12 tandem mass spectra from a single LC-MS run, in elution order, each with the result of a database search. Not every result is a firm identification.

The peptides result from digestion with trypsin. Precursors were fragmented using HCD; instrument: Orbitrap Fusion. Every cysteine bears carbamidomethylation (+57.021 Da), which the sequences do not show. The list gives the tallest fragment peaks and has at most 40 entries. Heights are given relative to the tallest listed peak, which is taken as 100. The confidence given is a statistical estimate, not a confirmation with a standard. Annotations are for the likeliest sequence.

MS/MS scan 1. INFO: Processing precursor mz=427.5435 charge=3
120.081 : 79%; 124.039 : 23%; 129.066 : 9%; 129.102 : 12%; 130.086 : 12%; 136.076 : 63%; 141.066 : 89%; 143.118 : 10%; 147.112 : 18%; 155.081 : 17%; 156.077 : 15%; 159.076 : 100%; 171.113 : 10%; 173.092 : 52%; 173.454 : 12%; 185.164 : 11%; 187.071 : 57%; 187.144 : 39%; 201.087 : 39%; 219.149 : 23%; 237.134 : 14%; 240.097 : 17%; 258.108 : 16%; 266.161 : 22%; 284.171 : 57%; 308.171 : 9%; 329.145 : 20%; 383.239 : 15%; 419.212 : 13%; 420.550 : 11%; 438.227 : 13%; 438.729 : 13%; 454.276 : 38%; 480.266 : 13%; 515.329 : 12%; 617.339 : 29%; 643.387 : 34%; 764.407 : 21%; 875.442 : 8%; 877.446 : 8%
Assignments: {"120.081": "immonium F", "764.407": "y8+", "240.097": "b2-H2O+", "258.108": "b2+"}
Call: EQDAAGASFAVGR selected as M+2
Reliability: speculative
Close rivals: nothing close
Neutral mass: 1279.609 Da (M+2 peak)

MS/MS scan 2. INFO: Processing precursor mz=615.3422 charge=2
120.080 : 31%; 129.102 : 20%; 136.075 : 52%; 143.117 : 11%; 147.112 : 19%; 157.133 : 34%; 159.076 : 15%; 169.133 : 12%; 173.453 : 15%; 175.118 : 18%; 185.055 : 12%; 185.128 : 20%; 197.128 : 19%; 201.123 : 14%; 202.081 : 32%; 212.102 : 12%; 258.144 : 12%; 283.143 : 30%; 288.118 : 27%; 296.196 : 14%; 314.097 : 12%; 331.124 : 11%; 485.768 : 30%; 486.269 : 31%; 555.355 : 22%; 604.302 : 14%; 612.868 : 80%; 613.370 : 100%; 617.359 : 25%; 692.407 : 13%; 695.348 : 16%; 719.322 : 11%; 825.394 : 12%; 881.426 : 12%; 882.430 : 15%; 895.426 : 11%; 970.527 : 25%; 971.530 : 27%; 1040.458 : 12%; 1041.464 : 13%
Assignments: {"486.269": "y9++ isotope", "485.768": "y9++", "971.530": "y9+ isotope", "970.527": "y9+", "175.118": "y1+", "159.076": "b2+", "258.144": "b3+"}
Call: SAVPEQVLGATR selected as M+2
Reliability: speculative
Close rivals: nothing close
Neutral mass: 1228.670 Da (M+2 peak)

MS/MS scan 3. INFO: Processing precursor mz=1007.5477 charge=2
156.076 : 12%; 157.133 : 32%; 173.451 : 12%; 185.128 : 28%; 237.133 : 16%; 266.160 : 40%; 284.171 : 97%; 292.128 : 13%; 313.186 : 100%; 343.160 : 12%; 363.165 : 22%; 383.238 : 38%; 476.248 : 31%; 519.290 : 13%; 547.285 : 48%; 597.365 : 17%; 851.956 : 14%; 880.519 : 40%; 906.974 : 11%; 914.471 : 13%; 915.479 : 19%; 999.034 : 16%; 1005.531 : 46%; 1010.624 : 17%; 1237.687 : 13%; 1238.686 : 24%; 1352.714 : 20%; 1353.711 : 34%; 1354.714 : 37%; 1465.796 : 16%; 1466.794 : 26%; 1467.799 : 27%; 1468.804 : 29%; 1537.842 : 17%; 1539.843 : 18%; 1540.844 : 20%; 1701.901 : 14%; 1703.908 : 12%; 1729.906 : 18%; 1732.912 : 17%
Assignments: {"313.186": "b3+", "284.171": "y2+", "547.285": "b5+", "880.519": "y8+", "266.160": "y2-H2O+", "383.238": "y3+", "1354.714": "y12+ 2nd isotope", "1353.711": "y12+ isotope", "157.133": "a2+", "476.248": "b4+", "1468.804": "y13+ 3rd isotope", "185.128": "b2+", "1467.799": "y13+ 2nd isotope", "1466.794": "y13+ isotope", "1238.686": "y11+ isotope", "363.165": "QYA internal", "1352.714": "y12+", "597.365": "y5+", "1465.796": "y13+", "237.133": "VH internal", "914.471": "y16++", "292.128": "QY internal", "519.290": "a5+", "1237.687": "y11+", "343.160": "IDN internal"}
Call: AIQYAIDNDKPSVTIVHK selected as M+2
Reliability: firm
Close rivals: nothing close
Neutral mass: 2013.081 Da (M+2 peak)

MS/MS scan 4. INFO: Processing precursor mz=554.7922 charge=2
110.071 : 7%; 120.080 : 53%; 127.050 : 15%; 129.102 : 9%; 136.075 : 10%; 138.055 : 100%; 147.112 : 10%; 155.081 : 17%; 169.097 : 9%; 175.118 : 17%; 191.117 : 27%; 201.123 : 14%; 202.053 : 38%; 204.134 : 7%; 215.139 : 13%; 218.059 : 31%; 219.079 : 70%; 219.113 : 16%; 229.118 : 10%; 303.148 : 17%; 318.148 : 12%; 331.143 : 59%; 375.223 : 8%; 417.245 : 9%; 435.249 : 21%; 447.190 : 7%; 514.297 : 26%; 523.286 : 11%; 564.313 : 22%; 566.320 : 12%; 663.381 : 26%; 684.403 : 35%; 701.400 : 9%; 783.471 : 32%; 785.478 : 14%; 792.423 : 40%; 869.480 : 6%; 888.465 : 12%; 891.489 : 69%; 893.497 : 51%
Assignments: {"120.080": "immonium F", "191.117": "a2+", "219.113": "b2+", "888.465": "y8+", "147.112": "y1+", "129.102": "y1-H2O+", "375.223": "y3+"}
Call: FADDALVIDK selected as M+2
Reliability: speculative
Close rivals: nothing close
Neutral mass: 1107.570 Da (M+2 peak)

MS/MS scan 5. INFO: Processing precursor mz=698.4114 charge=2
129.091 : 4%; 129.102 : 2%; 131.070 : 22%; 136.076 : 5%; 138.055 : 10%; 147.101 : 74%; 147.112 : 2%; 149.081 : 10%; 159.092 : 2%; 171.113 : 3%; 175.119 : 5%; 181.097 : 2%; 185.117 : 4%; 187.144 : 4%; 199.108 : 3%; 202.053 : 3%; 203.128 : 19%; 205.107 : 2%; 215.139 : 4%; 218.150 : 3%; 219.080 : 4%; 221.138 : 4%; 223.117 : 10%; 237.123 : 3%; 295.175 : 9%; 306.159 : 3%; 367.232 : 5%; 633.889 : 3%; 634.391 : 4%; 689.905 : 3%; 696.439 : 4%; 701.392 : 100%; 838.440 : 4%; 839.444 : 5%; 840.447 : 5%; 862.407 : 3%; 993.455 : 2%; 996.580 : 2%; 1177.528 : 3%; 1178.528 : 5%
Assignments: {"175.119": "y1+", "215.139": "a2+", "996.580": "y9+"}
Call: ELRPEQAILGLR selected as M+1
Reliability: tentative
Close rivals: nothing close
Neutral mass: 1394.808 Da (M+1 peak)

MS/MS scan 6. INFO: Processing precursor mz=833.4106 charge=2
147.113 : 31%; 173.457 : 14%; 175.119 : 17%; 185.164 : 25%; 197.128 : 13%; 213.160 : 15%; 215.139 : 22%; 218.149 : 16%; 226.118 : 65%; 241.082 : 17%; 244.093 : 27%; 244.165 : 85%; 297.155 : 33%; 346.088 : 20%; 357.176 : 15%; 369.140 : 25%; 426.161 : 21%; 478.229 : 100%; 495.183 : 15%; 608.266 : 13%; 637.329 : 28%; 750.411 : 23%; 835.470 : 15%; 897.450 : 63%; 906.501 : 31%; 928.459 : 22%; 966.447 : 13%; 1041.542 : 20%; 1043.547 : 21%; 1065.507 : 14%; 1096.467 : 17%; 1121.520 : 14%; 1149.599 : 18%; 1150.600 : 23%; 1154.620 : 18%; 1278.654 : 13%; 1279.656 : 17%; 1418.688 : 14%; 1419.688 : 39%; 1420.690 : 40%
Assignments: {"906.501": "y9+", "147.113": "y1+", "637.329": "y6+", "369.140": "b3-H2O+", "1150.600": "y11+ isotope", "750.411": "y7+", "426.161": "b4-H2O+", "1149.599": "y11+", "241.082": "b2-H2O+", "218.149": "y2+"}
Call: EEQGAGWGVIGQYAAK selected as M+2
Reliability: good
Close rivals: nothing close
Neutral mass: 1664.807 Da (M+2 peak)

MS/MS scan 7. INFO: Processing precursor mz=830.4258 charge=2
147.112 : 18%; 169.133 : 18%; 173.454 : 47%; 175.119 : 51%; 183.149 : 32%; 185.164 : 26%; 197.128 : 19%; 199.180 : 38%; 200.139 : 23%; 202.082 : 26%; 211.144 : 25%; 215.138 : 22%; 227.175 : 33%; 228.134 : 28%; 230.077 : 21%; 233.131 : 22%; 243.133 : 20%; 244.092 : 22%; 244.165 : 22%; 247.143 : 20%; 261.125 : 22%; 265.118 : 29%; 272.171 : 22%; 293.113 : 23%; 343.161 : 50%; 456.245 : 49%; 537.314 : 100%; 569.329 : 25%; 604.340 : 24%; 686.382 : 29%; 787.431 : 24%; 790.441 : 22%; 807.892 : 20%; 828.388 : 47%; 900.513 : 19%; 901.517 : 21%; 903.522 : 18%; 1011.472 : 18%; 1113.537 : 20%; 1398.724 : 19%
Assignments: none made
Call: unassigned
Neutral mass: 1658.837 Da

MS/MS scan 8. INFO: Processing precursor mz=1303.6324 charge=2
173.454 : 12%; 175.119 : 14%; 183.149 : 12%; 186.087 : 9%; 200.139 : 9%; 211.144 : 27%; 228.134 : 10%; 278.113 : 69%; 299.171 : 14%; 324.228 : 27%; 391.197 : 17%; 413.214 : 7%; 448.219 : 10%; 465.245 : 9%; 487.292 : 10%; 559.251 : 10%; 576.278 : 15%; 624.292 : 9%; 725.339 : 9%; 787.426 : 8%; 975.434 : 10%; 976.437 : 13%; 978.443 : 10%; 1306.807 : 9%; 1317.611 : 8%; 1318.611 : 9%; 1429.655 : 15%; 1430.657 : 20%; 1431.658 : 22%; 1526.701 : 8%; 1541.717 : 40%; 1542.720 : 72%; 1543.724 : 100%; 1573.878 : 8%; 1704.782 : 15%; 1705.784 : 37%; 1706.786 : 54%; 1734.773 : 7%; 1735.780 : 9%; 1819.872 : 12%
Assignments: {"278.113": "b2+", "324.228": "PLI internal", "391.197": "b3+", "576.278": "b5+", "299.171": "IGQ internal", "175.119": "y1+", "976.437": "y8+ isotope", "487.292": "PLIY internal", "448.219": "b4+", "975.434": "y8+", "559.251": "b5-NH3+", "725.339": "y6+", "624.292": "y5+", "413.214": "NIGQ internal"}
Call: YNIGQPLIYPQNN[Deamidated]LSYTGNFMR selected as M+2
Reliability: tentative
Close rivals: YNIGQPLIYPQN[Deamidated]NLSYTGNFMR selected as M+2 (speculative); YNIGQPLIYPQ[Deamidated]NNLSYTGNFMR selected as M+2 (speculative)
Neutral mass: 2605.250 Da (M+2 peak)

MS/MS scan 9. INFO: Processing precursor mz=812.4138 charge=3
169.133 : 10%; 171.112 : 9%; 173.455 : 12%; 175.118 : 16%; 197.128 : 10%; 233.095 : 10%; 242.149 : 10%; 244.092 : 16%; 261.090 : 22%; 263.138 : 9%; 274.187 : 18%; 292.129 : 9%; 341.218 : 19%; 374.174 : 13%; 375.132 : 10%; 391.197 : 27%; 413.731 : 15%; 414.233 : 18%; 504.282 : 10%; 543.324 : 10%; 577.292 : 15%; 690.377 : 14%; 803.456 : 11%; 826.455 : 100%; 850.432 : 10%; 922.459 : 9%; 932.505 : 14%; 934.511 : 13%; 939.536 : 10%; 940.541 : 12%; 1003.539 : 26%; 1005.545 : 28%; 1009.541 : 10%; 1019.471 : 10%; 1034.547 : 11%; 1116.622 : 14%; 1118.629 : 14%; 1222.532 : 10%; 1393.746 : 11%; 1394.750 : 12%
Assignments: none made
Call: unassigned
Neutral mass: 2434.220 Da

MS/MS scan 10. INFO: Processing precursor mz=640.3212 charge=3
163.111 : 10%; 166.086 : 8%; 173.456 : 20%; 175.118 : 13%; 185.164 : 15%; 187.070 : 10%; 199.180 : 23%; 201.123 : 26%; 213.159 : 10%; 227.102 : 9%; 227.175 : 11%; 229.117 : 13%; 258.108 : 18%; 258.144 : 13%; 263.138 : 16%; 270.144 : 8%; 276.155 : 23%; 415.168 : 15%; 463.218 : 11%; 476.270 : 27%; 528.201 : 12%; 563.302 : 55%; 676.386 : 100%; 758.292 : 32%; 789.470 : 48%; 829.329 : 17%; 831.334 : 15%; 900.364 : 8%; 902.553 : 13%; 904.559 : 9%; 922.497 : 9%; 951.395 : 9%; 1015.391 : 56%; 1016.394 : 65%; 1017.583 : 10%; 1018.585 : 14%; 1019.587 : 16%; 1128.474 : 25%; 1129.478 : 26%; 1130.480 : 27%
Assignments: {"676.386": "y6+", "1016.394": "b9+ isotope", "1015.391": "b9+", "563.302": "y5+", "789.470": "y7+", "758.292": "b6+", "476.270": "y4+", "1130.480": "b10+ 2nd isotope", "1129.478": "b10+ isotope", "201.123": "IS internal", "1128.474": "b10+", "276.155": "y2+", "199.180": "LI-CO internal", "258.108": "AAD internal", "829.329": "b7+", "1019.587": "y9+ 2nd isotope", "415.168": "b7++", "1018.585": "y9+ isotope", "902.553": "y8+", "229.117": "DL internal", "258.144": "y2-H2O+", "528.201": "b4+", "227.175": "LI internal", "1017.583": "y9+", "187.070": "AD internal", "951.395": "b9-CH4SO+", "900.364": "b8+"}
Call: HM[Oxidation]GWTEAADLIISSIEK selected as M+2
Reliability: firm
Close rivals: nothing close
Neutral mass: 1917.942 Da (M+2 peak)

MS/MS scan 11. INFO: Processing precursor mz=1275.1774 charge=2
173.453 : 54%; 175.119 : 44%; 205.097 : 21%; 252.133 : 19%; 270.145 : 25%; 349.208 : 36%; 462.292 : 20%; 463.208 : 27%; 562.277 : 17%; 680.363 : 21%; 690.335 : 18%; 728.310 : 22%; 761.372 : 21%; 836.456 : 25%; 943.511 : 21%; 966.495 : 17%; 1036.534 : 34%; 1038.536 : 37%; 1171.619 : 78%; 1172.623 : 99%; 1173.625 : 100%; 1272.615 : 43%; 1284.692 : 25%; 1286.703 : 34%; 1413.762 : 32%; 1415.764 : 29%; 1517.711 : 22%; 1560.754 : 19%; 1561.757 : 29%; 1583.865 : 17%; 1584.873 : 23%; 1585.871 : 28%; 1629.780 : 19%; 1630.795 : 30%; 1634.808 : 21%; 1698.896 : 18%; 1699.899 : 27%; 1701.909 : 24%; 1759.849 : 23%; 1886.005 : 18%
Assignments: {"1173.625": "y10+ 2nd isotope", "1172.623": "y10+ isotope", "1171.619": "y10+", "175.119": "y1+", "1038.536": "y18++", "1413.762": "y12+", "1585.871": "y14+ 2nd isotope", "1699.899": "y15+ isotope", "270.145": "PAT internal", "1284.692": "y11+", "1584.873": "y14+ isotope", "205.097": "b2+", "943.511": "y8-NH3+", "252.133": "PAT-H2O internal", "1698.896": "y15+", "1583.865": "y14+"}
Call: GFVPATYLDGLQ[Deamidated]LPNTINLASWR selected as M+2
Reliability: speculative
Close rivals: GFVPATYLDGLQLPNTINLASWR selected as M+3 (speculative)
The extra dalton could be deamidation or an isotope peak.
Neutral mass: 2548.340 Da (M+2 peak)

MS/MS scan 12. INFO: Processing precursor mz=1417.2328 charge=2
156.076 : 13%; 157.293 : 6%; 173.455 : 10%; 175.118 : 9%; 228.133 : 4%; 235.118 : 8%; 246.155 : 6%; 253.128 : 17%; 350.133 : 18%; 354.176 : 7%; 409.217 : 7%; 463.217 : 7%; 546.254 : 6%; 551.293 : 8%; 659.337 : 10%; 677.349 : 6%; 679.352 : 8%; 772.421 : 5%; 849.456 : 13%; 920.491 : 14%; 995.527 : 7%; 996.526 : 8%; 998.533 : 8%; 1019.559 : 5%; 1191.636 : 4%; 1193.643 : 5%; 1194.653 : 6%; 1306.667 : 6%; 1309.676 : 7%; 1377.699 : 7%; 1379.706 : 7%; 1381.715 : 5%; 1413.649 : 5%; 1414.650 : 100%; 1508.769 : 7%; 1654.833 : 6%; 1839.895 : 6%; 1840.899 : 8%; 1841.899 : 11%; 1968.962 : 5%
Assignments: {"1841.899": "b18-NH3+ 2nd isotope", "175.118": "y1+", "1840.899": "b18-NH3+ isotope", "1379.706": "y13+", "1377.699": "b12-NH3+", "1508.769": "b14+", "1194.653": "y23-NH3++", "1839.895": "b18-NH3+"}
Call: DYFPLLVGNYVLGGGGFSSRLTNEVR selected as M+3
Reliability: tentative
Close rivals: nothing close
Neutral mass: 2832.451 Da (M+3 peak)